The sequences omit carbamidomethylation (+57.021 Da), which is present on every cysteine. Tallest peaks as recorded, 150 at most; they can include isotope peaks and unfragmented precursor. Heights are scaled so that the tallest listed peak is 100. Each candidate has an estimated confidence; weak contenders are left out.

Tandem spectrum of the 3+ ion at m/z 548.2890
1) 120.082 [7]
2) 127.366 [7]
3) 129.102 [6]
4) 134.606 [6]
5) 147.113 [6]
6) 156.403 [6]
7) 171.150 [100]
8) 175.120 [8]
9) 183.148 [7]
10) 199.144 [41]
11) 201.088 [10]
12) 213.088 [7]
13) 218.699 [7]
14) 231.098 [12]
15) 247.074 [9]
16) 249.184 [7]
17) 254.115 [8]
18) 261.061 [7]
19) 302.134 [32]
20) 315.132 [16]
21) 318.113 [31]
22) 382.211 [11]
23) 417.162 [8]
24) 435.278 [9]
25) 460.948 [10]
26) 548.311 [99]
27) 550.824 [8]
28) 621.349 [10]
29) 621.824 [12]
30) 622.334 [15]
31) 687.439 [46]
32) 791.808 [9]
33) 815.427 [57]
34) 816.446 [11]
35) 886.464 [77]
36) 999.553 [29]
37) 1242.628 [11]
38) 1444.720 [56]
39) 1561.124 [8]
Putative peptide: VVMADQLAGHWFLR (secure, 99%)
PTMs: none; Molecular formula: C76H115N21O18S; Monoisotopic mass: 1641.8450 Da; Explained intensity: 56%; Backbone bonds with an ion: 8 of 13; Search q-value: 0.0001; Observed mass: 1641.845 Da; Stretches of unproven order: M3-A4, D5-Q6, G9-H10, F12-L13
Peak assignments:
| m/z | ion |
|---|---|
| 120.082 | immonium F |
| 171.150 | a2 |
| 175.120 | y1 |
| 199.144 | b2 |
| 315.132 | int(ADQ) |
| 318.113 | int(MAD) |
| 435.278 | y3 |
| 621.349 | y4 |
| 621.824 | y10++ |
| 815.427 | y6 |
| 886.464 | y7 |
| 999.553 | y8 |
| 1242.628 | y10 |
| 1444.720 | y12 |

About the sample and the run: Organisms in this study: Spodoptera frugiperda and Trichoplusia ni. Sample details: strain: High Five; material: cells; extract: tryptic peptides, high pH reversed-phase prefractionated; method: MaxQuant Andromeda peak list, HCD FTMS. The digesting enzyme was trypsin. The peak lists were processed by MaxQuant, which moves fragments of known charge to their 1+ m/z.